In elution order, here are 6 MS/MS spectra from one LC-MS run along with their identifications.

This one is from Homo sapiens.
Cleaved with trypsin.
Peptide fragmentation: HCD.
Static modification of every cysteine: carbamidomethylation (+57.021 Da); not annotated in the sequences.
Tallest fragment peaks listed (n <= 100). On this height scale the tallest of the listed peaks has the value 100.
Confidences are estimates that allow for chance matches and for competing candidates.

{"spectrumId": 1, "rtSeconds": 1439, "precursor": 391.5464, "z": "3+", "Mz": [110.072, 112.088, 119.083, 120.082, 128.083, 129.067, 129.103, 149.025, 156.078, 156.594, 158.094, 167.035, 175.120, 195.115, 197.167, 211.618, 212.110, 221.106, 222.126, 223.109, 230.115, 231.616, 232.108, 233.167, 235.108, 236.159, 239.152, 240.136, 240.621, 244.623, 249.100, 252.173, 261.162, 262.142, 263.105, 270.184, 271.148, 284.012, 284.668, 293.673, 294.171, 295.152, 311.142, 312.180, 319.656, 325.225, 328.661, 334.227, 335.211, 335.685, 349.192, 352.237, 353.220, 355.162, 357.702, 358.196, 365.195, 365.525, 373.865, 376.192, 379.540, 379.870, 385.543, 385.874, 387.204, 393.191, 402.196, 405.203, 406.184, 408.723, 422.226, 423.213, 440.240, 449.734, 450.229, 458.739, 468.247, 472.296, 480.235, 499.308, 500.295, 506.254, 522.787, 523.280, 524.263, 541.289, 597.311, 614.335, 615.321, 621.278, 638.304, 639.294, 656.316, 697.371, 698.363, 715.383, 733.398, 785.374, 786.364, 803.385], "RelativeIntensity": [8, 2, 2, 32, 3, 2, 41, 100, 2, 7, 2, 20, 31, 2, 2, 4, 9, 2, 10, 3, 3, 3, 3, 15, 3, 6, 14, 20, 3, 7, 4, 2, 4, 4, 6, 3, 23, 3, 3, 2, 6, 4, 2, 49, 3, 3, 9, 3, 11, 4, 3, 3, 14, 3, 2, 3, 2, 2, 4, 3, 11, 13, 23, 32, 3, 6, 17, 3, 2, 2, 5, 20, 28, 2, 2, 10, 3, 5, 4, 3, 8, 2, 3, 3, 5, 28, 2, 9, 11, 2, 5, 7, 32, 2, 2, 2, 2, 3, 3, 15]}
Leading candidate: QKLFDTQHR (almost certain)
Monoisotopic mass: 1171.6098 Da | Bond coverage: 8 of 8 | Protein's organism: Homo sapiens
Assignments: 110.072 = H immonium, 112.088 = R-NH3 immonium, 120.082 = F immonium, 156.594 = y2 2+, 158.094 = y1-NH3, 175.120 = y1, 212.110 = y3-NH3 2+, 230.115 = TQ internal, 233.167 = LF-CO internal, 235.108 = FD-CO internal, 239.152 = b2-H2O, 240.136 = b2-NH3, 261.162 = LF internal, 262.142 = y4-H2O 2+, 263.105 = FD internal, 271.148 = y4 2+, 294.171 = y2-H2O, 295.152 = y2-NH3, 312.180 = y2, 319.656 = y5-H2O 2+, 328.661 = y5 2+, 352.237 = b3-H2O, 353.220 = b3-NH3, 358.196 = b6-H2O 2+, 376.192 = LFD internal, 385.543 = precursor-H2O 3+, 385.874 = precursor-NH3 3+, 393.191 = y6-H2O 2+, 402.196 = y6 2+, 422.226 = b7-H2O 2+, 423.213 = y3-NH3, 440.240 = y3, 449.734 = y7-H2O 2+, 450.229 = y7-NH3 2+, 458.739 = y7 2+, 499.308 = b4-H2O, 500.295 = b4-NH3, 522.787 = y8 2+, 523.280 = y4-H2O, 524.263 = y4-NH3, 541.289 = y4, 614.335 = b5-H2O, 615.321 = b5-NH3, 638.304 = y5-H2O, 639.294 = y5-NH3, 656.316 = y5, 715.383 = b6-H2O, 733.398 = b6, 785.374 = y6-H2O, 786.364 = y6-NH3, 803.385 = y6

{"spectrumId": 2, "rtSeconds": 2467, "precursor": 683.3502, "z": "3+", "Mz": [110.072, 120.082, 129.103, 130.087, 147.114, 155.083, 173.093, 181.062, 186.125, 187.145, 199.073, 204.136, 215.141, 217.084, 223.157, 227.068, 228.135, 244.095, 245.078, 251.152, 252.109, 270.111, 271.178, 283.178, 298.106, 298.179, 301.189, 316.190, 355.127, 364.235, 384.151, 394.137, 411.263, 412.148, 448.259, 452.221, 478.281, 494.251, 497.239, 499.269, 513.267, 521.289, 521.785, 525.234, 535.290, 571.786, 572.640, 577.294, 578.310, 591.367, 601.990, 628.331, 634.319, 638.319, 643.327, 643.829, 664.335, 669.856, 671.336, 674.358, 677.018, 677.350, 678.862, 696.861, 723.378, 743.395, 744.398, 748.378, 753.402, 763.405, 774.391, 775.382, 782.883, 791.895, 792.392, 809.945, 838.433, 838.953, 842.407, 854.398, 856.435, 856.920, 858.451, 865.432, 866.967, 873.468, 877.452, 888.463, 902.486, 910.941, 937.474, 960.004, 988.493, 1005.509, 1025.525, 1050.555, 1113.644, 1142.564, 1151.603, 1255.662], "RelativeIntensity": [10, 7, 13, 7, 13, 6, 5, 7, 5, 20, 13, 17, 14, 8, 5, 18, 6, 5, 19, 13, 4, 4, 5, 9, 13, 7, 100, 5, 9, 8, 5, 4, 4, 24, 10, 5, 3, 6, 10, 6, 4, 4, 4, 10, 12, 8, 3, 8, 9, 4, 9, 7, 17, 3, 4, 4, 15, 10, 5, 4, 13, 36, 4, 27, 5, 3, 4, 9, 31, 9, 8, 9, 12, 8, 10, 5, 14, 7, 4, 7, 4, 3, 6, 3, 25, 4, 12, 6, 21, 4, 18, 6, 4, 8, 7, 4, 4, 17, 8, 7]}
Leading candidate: Q[Deamidated]DAGGILHIHQNVESFPGK (almost certain)
Monoisotopic mass: 2047.0123 Da | Bond coverage: 17 of 18 | Protein's organism: Homo sapiens
Assignments: 110.072 = H immonium, 120.082 = F immonium, 129.103 = y1-H2O, 130.087 = y1-NH3, 147.114 = y1, 155.083 = PG internal, 186.125 = y2-H2O, 204.136 = y2, 217.084 = a2, 223.157 = LH-CO internal, 227.068 = b2-H2O, 228.135 = GGI internal, 244.095 = DAG internal, 245.078 = b2, 251.152 = LH internal, 283.178 = y3-H2O, 298.106 = b3-H2O, 301.189 = y3, 355.127 = b4-H2O, 364.235 = ILH internal, 412.148 = b5-H2O, 448.259 = y4, 494.251 = y9-H2O 2+, 513.267 = b10-H2O 2+, 525.234 = b6-H2O, 535.290 = y5, 571.786 = y10 2+, 577.294 = b11-H2O 2+, 578.310 = y16 3+, 601.990 = y17 3+, 628.331 = y11 2+, 634.319 = b12-H2O 2+, 638.319 = b7-H2O, 643.327 = b12 2+, 643.829 = b12 2+ isotope, 664.335 = y6, 677.350 = precursor-H2O 3+, 696.861 = y12 2+, 744.398 = y13-H2O 2+, 748.378 = b14-H2O 2+, 753.402 = y13 2+, 763.405 = y7, 775.382 = b8-H2O, 791.895 = b15-H2O 2+, 792.392 = b15-H2O 2+ isotope, 809.945 = y14 2+, 858.451 = y16-NH3 2+, 865.432 = b16-H2O 2+, 866.967 = y16 2+, 877.452 = y8, 888.463 = b9-H2O, 902.486 = y17 2+, 960.004 = y18 2+, 1005.509 = y9, 1025.525 = b10-H2O, 1142.564 = y10, 1255.662 = y11

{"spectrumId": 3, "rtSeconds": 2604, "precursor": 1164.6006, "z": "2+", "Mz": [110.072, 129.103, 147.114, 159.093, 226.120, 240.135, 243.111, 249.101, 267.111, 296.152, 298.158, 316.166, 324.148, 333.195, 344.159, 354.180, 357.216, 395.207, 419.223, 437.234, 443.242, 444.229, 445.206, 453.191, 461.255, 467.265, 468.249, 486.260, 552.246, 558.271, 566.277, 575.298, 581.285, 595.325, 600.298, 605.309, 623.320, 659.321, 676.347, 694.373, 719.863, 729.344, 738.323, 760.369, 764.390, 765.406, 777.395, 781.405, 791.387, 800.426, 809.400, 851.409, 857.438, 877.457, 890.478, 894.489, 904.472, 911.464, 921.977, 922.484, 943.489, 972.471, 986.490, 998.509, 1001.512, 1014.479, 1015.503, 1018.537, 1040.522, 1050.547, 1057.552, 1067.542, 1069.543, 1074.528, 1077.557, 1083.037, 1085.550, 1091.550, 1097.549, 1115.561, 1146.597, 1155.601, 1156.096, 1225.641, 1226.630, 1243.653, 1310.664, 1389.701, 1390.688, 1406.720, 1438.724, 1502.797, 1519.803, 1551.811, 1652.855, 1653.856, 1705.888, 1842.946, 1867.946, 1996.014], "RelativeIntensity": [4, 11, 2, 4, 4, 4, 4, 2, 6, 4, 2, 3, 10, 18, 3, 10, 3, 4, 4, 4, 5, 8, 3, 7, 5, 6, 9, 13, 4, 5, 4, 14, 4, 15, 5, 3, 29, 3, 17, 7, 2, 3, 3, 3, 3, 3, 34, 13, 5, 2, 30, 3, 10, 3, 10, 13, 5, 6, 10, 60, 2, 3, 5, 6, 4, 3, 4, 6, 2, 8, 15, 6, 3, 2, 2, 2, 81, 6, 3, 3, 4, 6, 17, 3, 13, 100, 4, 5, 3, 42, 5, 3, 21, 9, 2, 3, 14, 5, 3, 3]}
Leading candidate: VEKEHWLYPQQITTNQWK (almost certain)
Monoisotopic mass: 2327.1699 Da | Bond coverage: 16 of 17 | Protein's organism: Homo sapiens
Assignments: 110.072 = H immonium, 129.103 = y1-H2O, 147.114 = y1, 159.093 = W immonium, 226.120 = PQ internal, 243.111 = NQ internal, 249.101 = EH-H2O internal, 267.111 = EH internal, 296.152 = HW-CO internal, 316.166 = y2-NH3, 324.148 = HW internal, 333.195 = y2, 344.159 = TNQ internal, 354.180 = PQQ internal, 357.216 = b3, 395.207 = KEH internal, 437.234 = HWL internal, 443.242 = y3-H2O, 444.229 = y3-NH3, 445.206 = TTNQ internal, 453.191 = EHW internal, 461.255 = y3, 467.265 = PQQI internal, 468.249 = b4-H2O, 486.260 = b4, 558.271 = y4-NH3, 566.277 = EHWL internal, 575.298 = y4, 581.285 = KEHW internal, 595.325 = a5, 600.298 = HWLY internal, 605.309 = b5-H2O, 623.320 = b5, 659.321 = y5-NH3, 676.347 = y5, 719.863 = b11 2+, 760.369 = y6-NH3, 777.395 = y6, 781.405 = a6, 791.387 = b6-H2O, 809.400 = b6, 877.457 = b14 2+, 890.478 = y7, 894.489 = a7, 904.472 = b7-H2O, 921.977 = y14 2+, 922.484 = b7, 986.490 = y15 2+, 998.509 = b16 2+, 1001.512 = y8-NH3, 1018.537 = y8, 1050.547 = y16 2+, 1057.552 = a8, 1067.542 = b8-H2O, 1083.037 = b17-NH3 2+, 1085.550 = b8, 1091.550 = b17 2+, 1146.597 = y9, 1155.601 = precursor-H2O 2+, 1156.096 = precursor-NH3 2+, 1225.641 = y10-H2O, 1226.630 = y10-NH3, 1243.653 = y10, 1310.664 = b10, 1389.701 = y11-NH3, 1406.720 = y11, 1438.724 = b11, 1519.803 = y12, 1551.811 = b12, 1652.855 = b13, 1653.856 = b13 isotope, 1705.888 = y13, 1842.946 = y14, 1867.946 = b15, 1996.014 = b16

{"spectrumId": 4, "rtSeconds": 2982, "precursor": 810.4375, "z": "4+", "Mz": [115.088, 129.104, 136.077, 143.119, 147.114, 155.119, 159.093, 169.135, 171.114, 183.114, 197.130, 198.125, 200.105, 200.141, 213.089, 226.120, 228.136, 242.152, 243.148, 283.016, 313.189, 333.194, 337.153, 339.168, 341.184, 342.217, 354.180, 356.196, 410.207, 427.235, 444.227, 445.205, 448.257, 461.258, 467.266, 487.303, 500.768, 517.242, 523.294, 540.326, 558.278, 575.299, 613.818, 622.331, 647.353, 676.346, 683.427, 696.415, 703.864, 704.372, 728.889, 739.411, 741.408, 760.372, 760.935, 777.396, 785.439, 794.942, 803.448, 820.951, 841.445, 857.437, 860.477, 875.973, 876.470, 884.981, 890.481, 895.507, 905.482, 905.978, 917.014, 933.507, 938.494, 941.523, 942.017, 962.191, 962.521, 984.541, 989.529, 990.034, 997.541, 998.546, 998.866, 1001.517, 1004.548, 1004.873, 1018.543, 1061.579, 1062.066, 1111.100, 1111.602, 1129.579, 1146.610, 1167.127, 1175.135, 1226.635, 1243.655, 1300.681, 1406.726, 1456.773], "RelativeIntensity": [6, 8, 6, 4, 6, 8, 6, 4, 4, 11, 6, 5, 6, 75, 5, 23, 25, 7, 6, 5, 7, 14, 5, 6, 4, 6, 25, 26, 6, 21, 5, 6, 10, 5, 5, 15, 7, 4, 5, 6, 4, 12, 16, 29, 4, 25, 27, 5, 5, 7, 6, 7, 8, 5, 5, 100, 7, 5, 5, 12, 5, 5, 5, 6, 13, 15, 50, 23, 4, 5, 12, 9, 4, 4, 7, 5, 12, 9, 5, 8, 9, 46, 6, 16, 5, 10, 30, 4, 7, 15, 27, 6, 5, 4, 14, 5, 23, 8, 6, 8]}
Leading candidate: NLQALGVSKVEKEHWLYPQQITTNQWK (almost certain)
Monoisotopic mass: 3237.6935 Da | Bond coverage: 16 of 26 | Protein's organism: Homo sapiens
Assignments: 129.104 = y1-H2O, 136.077 = Y immonium, 143.119 = LG-CO internal, 147.114 = y1, 159.093 = W immonium, 171.114 = LG internal, 198.125 = PQ-CO internal, 200.105 = QA internal, 200.141 = a2, 226.120 = PQ internal, 228.136 = b2, 242.152 = LQ internal, 313.189 = LQA internal, 333.194 = y2, 339.168 = b3-NH3, 354.180 = PQQ internal, 356.196 = b3, 410.207 = b4-NH3, 427.235 = b4, 444.227 = y3-NH3, 445.205 = TTNQ internal, 461.258 = y3, 467.266 = PQQI internal, 500.768 = y8-H2O 2+, 517.242 = YPQQ internal, 523.294 = b5-NH3, 575.299 = y4, 613.818 = y10-NH3 2+, 622.331 = y10 2+, 676.346 = y5, 696.415 = b7, 703.864 = y11 2+, 704.372 = y11 2+ isotope, 760.372 = y6-NH3, 777.396 = y6, 860.477 = b15 2+, 890.481 = y7, 917.014 = b16 2+, 990.034 = b17-NH3 2+, 998.546 = b17 2+, 1001.517 = y8-NH3, 1004.548 = y25 3+, 1018.543 = y8, 1111.100 = b19 2+, 1111.602 = b19 2+ isotope, 1129.579 = y9-NH3, 1146.610 = y9, 1175.135 = b20 2+, 1226.635 = y10-NH3, 1243.655 = y10, 1406.726 = y11

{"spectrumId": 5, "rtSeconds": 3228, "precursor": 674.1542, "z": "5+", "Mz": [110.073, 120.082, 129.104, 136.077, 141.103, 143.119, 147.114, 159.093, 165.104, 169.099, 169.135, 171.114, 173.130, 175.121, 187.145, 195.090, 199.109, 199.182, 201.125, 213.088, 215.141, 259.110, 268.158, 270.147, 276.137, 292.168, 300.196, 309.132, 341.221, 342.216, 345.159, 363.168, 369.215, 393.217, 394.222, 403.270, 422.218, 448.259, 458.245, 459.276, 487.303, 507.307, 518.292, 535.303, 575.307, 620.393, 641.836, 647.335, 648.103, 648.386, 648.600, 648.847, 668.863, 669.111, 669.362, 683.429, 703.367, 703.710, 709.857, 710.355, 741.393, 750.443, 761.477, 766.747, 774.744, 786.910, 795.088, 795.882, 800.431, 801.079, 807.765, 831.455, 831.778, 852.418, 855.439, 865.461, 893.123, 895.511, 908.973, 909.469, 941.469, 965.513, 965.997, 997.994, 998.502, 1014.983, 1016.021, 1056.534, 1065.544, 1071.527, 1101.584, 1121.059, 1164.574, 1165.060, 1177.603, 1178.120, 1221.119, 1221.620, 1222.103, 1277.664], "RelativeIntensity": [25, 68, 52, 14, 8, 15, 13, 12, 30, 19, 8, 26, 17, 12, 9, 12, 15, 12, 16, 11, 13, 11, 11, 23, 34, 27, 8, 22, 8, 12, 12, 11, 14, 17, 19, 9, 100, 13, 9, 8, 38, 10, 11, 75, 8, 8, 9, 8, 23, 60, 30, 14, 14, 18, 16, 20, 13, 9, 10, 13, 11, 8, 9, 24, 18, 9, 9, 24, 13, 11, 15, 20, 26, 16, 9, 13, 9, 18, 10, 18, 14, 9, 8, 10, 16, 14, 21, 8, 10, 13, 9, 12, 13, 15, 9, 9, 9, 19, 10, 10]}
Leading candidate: [Acetyl]-GRVSPDGTRTPAVTLLLGDHGWVEHVDNGIR (highly likely)
Monoisotopic mass: 3365.7229 Da | Bond coverage: 12 of 30 | Protein's organism: Homo sapiens
Assignments: 110.073 = H immonium, 159.093 = W immonium, 175.121 = y1, 270.147 = b5 2+, 459.276 = y4, 668.863 = b13 2+, 669.362 = b13 2+ isotope, 709.857 = y12 2+, 710.355 = y12 2+ isotope, 766.747 = y21 3+, 795.882 = y14 2+, 800.431 = y22 3+, 852.418 = y15 2+, 908.973 = y16 2+, 909.469 = y16 2+ isotope, 965.513 = y17 2+, 1016.021 = y18 2+, 1056.534 = y19-H2O 2+, 1065.544 = y19 2+

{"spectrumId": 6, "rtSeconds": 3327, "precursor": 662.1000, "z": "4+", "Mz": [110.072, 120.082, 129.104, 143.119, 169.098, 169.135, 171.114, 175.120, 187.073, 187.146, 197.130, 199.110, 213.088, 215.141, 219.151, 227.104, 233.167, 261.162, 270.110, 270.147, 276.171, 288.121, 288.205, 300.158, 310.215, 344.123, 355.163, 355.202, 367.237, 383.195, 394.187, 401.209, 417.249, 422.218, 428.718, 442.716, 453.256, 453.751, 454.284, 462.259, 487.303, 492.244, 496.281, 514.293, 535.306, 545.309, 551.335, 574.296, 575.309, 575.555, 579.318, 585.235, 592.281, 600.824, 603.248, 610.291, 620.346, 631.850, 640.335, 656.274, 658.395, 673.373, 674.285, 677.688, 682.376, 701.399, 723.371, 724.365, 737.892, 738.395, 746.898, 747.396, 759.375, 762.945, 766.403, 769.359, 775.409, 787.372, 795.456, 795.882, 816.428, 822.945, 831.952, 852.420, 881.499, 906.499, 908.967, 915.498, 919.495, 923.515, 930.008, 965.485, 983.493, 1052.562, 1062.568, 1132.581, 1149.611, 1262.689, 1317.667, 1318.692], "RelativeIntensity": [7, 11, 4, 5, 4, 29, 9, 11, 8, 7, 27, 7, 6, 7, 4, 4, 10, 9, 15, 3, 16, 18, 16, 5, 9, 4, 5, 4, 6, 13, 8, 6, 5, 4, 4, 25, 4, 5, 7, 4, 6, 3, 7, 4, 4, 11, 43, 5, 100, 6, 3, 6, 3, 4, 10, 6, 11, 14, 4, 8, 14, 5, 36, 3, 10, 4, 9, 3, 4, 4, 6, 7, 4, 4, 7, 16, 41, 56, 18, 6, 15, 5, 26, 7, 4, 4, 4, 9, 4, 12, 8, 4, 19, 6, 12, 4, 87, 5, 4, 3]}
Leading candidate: M[Oxidation]PDGSVALPVLGETLPEQHLQELR (almost certain)
Monoisotopic mass: 2644.3531 Da | Bond coverage: 17 of 23 | Protein's organism: Homo sapiens
Assignments: 110.072 = H immonium, 143.119 = VA-CO internal, 169.135 = PV-CO internal, 171.114 = VA internal, 175.120 = y1, 187.073 = GE internal, 187.146 = TL-CO internal, 197.130 = PV internal, 199.110 = PE-CO internal, 213.088 = PD internal, 215.141 = TL internal, 227.104 = PE internal, 270.110 = PDG internal, 288.121 = GET internal, 288.205 = y2, 300.158 = LGE internal, 310.215 = LPV internal, 355.163 = PEQ internal, 367.237 = PVLG internal, 401.209 = LGET internal, 417.249 = y3, 453.256 = y7-H2O 2+, 453.751 = y7-NH3 2+, 462.259 = y7 2+, 496.281 = PVLGE internal, 545.309 = y4, 575.309 = y9 2+, 585.235 = b6-H2O, 603.248 = b6, 610.291 = b7-CH4SO, 620.346 = y16 3+, 631.850 = y10 2+, 656.274 = b7-H2O, 658.395 = y5, 673.373 = y11-H2O 2+, 674.285 = b7, 682.376 = y11 2+, 723.371 = b8-CH4SO, 737.892 = y12-H2O 2+, 738.395 = y12-H2O 2+ isotope, 746.898 = y12 2+, 747.396 = y12 2+ isotope, 759.375 = a8, 766.403 = y13-H2O 2+, 769.359 = b8-H2O, 775.409 = y13 2+, 787.372 = b8, 795.456 = y6, 822.945 = y14-H2O 2+, 831.952 = y14 2+, 919.495 = b10-CH4SO, 923.515 = y7, 930.008 = y16 2+, 965.485 = b10-H2O, 983.493 = b10, 1052.562 = y8, 1132.581 = y9-NH3, 1149.611 = y9, 1262.689 = y10